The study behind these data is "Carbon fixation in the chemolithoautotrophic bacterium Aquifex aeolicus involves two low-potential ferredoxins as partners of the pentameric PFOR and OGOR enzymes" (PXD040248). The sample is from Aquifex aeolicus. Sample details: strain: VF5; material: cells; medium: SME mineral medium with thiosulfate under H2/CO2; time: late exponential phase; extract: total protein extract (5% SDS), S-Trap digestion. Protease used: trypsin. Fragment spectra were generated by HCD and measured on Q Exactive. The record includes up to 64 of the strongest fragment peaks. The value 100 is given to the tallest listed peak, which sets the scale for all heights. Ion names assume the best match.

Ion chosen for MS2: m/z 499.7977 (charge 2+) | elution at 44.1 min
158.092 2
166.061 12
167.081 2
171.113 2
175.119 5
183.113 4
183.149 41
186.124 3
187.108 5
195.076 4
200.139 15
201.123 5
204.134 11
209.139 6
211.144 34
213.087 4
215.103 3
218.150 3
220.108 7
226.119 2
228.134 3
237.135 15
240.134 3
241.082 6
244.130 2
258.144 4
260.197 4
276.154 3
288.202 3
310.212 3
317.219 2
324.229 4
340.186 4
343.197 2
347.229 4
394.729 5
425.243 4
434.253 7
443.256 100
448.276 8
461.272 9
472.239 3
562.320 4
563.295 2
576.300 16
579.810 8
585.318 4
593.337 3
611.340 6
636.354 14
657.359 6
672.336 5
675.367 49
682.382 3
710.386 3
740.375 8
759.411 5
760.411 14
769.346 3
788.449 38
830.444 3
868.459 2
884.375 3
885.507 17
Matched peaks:
183.149  a2
186.124  y2-H2O
187.108  y2-NH3
204.134  y2
211.144  b2
215.103  int VD
240.134  int KE-H2O
244.130  int DK
258.144  int KE
310.212  int PIV
324.229  b3
343.197  int VDK
394.729  y7++
425.243  int PIVD
434.253  y8-H2O++
443.256  y8++
461.272  y4
472.239  int VDKE
576.300  y5
657.359  y6-H2O
675.367  y6
682.382  int PIVDKE
788.449  y7
885.507  y8
Best candidate: LPIVDKEGK
Probability correct: 99%
Lower-ranked matches: none
Mods: none; Molecular formula: C45H79N11O14; Theoretical neutral mass: 997.5808 Da; Intensity explained: 63%; Bond coverage: 6 of 8; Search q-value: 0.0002; Protein: Inosine-5'-monophosphate dehydrogenase (guaB, O67820); Location: 187-195; Neutral mass: 997.581 Da; Order not fixed by the main ion series: K6-E7, G8-K9